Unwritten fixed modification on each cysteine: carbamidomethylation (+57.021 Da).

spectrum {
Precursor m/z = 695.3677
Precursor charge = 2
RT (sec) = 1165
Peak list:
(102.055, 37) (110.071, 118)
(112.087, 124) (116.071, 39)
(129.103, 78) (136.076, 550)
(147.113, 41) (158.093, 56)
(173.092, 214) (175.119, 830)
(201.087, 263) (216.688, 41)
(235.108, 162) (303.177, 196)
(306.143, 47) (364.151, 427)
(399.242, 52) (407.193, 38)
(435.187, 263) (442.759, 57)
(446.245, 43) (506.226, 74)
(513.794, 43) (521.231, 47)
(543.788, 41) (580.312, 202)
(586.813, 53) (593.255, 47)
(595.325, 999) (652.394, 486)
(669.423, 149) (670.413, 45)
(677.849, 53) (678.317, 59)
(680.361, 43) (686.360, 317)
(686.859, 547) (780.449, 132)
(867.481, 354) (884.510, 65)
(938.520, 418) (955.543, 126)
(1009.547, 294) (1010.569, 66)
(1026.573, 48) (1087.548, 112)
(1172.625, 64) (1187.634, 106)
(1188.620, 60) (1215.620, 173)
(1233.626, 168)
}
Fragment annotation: 595.325 is y11(2+), 175.119 is y1, 136.076 is imm. Y, 686.859 is prec-NH3(2+), 652.394 is y6-NH3, 364.151 is b3, 938.520 is y9-NH3, 867.481 is y8-NH3, 686.360 is prec-H2O(2+), 1009.547 is y10-NH3, 435.187 is b4, 201.087 is b2, 173.092 is a2, 303.177 is y3, 1215.620 is b12, 235.108 is internal-YA, 669.423 is y6, 780.449 is y7-NH3, 955.543 is y9, 112.087 is imm. R-NH3, 1087.548 is b10, 506.226 is b5, 884.510 is y8, 1172.625 is y11-NH3, 442.759 is y8(2+), 158.093 is y1-NH3, 586.813 is y11-NH3(2+), 399.242 is y7(2+), 1026.573 is y10, 306.143 is internal-YAA, 593.255 is b6, 513.794 is y10(2+), 407.193 is a4, 102.055 is imm. E
Peptide call: AEYAASQPLRGAR (very strong, 99%)
PTMs: none
Calculated monoisotopic mass: 1388.7161 Da
Precursor error: +3.4 ppm
Share of listed intensity explained: 86%
Bond coverage: 8 of 12
From protein: Adenosylhomocysteinase (ahcY, Q0RAY6)

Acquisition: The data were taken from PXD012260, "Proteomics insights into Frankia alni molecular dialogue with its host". Sample from Frankia alni ACN14a. Experimental condition: strain: ACN14a. The digest was prepared with trypsin. Measured on Q Exactive.